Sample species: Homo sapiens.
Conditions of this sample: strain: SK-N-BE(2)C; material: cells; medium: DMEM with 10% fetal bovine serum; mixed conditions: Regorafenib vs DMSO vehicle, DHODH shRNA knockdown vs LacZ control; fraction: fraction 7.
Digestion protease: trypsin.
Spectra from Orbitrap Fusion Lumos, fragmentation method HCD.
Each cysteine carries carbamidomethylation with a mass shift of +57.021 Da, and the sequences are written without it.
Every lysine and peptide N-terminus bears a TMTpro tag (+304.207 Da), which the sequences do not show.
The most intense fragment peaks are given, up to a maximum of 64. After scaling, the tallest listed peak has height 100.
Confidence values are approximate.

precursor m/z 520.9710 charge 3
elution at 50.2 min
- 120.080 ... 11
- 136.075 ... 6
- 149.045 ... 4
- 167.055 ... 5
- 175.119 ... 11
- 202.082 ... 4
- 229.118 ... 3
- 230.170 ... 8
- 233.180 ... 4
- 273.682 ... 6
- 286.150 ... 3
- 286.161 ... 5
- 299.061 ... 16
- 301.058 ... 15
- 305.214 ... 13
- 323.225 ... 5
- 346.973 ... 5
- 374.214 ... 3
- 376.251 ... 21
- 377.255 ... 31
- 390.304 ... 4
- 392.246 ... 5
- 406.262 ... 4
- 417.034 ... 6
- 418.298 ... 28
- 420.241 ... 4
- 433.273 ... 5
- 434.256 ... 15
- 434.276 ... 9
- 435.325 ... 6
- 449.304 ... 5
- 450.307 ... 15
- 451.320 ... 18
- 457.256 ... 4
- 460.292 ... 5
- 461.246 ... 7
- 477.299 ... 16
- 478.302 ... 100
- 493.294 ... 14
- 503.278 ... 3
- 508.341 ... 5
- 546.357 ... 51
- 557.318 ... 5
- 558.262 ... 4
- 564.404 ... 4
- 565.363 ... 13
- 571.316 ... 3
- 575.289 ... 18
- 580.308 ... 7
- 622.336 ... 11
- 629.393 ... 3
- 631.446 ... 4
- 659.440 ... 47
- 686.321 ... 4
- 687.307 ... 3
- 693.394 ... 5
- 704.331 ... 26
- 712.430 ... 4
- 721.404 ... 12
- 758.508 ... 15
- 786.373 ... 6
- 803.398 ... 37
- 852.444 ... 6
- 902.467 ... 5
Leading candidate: LQLVVENSAQR
Match confidence: 99%
Modified residues: only the fixed ones
Theoretical neutral mass: 1559.8956 Da
Mass error: -2.8 ppm
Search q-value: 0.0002
Species: Homo sapiens
Observed mass: 1559.891 Da
Order not shown by the fragments: A9-Q10
Peak labels: 175.119 -> y1 | 374.214 -> y3 | 461.246 -> y4 | 575.289 -> y5 | 704.331 -> y6 | 803.398 -> y7 | 902.467 -> y8 | 418.298 -> b1 | 546.357 -> b2 | 659.440 -> b3 | 758.508 -> b4 | 286.150 -> y2-NH3 | 558.262 -> y5-NH3 | 686.321 -> y6-H2O | 687.307 -> y6-NH3 | 786.373 -> y7-NH3 | 390.304 -> a1 | 631.446 -> a3 | 305.214 -> intact tag